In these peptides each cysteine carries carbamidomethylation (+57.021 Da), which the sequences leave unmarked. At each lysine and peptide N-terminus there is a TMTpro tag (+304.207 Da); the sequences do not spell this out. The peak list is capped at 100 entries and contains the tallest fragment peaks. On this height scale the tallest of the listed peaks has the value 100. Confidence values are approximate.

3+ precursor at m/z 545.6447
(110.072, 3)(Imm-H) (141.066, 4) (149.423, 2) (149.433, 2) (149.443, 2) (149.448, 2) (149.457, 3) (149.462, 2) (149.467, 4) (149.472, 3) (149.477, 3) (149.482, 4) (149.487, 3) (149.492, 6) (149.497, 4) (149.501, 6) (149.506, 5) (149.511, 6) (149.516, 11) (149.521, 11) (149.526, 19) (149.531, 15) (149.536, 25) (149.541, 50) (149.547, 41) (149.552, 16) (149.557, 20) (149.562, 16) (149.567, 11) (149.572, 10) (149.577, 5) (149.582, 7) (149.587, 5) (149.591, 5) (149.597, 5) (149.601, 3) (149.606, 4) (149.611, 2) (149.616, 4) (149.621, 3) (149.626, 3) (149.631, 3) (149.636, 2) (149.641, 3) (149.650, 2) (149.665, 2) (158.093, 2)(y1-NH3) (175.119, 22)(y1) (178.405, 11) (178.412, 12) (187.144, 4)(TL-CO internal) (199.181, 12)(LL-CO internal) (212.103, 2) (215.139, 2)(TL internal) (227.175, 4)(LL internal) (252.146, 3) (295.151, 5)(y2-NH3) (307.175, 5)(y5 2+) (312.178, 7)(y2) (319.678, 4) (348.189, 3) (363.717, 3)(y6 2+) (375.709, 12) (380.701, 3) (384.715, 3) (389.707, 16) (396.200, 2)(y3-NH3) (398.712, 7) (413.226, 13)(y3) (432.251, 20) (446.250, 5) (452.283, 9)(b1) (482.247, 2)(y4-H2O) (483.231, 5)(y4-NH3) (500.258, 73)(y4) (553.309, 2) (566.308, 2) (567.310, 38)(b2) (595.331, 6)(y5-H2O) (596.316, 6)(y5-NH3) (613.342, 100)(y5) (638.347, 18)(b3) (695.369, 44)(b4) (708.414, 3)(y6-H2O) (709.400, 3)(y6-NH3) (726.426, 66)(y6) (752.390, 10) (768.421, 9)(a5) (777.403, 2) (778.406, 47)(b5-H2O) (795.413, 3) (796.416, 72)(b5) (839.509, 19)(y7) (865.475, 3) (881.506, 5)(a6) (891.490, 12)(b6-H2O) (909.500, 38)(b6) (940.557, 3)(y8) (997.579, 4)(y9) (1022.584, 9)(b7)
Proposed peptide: FDAGTLLLSTHR - 99%
PTMs: only the fixed ones; Chemical formula: C67[13C]7H120N18[15N]2O21; Calculated monoisotopic mass: 1633.9112 Da; Precursor error: +0.6 ppm; Intensity explained: 58%; Protein match: Vacuolar protein-sorting-associated protein 36 (VPS36, Q86VN1); Residues: 35-46; Organism: Homo sapiens; Precursor neutral mass: 1633.912 Da; Stretches of unproven order: none

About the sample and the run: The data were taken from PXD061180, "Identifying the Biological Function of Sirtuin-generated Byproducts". Sample: Homo sapiens. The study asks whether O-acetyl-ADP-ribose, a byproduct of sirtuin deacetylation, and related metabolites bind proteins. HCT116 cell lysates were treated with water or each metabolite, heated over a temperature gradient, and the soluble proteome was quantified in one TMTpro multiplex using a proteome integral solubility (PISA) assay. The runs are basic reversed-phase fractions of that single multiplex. Proteolytic enzyme: trypsin. Mass spectrometer: Orbitrap Fusion Lumos. Fragmentation method: HCD.